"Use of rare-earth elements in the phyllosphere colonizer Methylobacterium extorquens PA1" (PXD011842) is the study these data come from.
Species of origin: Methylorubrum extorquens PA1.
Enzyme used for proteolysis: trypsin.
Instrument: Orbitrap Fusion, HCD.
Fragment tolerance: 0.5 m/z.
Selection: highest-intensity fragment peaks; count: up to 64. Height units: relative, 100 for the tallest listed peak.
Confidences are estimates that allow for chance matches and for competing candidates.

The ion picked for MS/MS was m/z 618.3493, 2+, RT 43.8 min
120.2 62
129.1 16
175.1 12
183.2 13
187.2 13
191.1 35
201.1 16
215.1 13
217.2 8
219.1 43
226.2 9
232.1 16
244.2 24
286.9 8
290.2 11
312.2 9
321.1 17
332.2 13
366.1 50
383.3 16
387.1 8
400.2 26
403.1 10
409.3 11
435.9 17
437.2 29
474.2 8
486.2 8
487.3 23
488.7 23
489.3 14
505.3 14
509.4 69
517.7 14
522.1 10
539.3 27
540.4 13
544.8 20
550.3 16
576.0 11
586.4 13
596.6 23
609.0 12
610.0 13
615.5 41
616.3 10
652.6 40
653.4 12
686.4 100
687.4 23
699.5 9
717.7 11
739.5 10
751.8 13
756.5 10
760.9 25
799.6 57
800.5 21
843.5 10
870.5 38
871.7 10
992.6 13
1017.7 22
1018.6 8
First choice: FAFALAQSRPK - 99%
Mods: none | Molecular formula: C58H90N16O14 | Precursor error: +1.5 ppm | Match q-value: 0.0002 | Residues whose order the peaks leave open: P10-K11
Interpreted peaks:
129.1,y1-18
191.1,a2
201.1,b2-18
219.1,b2
226.2,y2-18
244.2,y2
366.1,b3
383.3,y3-17
400.2,y3
409.3,a4
435.9,y8^2
437.2,b4
487.3,y4
509.4,y9^2
544.8,y10^2
550.3,b5
615.5,y5
616.3,y5 13C
686.4,y6
687.4,y6 13C
799.6,y7
800.5,y7 13C
870.5,y8
871.7,y8 13C
992.6,b9
1017.7,y9
1018.6,y9 13C